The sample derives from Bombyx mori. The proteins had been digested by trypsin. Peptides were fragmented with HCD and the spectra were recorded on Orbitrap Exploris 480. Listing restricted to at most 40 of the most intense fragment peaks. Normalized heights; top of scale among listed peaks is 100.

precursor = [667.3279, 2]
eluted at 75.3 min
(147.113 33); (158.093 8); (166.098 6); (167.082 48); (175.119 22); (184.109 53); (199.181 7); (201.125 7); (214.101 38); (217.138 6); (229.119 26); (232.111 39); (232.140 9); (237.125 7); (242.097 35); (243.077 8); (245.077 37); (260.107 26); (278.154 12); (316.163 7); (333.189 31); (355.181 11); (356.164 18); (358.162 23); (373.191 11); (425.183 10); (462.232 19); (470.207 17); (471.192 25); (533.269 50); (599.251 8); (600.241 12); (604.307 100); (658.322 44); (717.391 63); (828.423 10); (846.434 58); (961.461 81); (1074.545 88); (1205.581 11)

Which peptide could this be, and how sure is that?
QMLDELAAETGR
Confidence: 0.99

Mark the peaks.
604.307 (y6); 1074.545 (y10); 961.461 (y9); 717.391 (y7); 846.434 (y8); 533.269 (y5); 658.322 (parent-18^2+); 232.111 (a2); 245.077 (int. DE); 242.097 (b2-18); 333.189 (y3); 260.107 (b2); 229.119 (int. LD); 471.192 (b4-17); 358.162 (int. LDE); 175.119 (y1); 462.232 (y4); 356.164 (b3-17); 470.207 (b4-18); 600.241 (b5-17); 355.181 (b3-18); 1205.581 (y11); 373.191 (b3); 828.423 (y8-18); 232.140 (y2); 158.093 (y1-17); 599.251 (b5-18); 243.077 (b2-17); 201.125 (int. LD-28); 316.163 (y3-17)

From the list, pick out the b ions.
b2 and b3.

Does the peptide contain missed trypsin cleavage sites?
None were missed.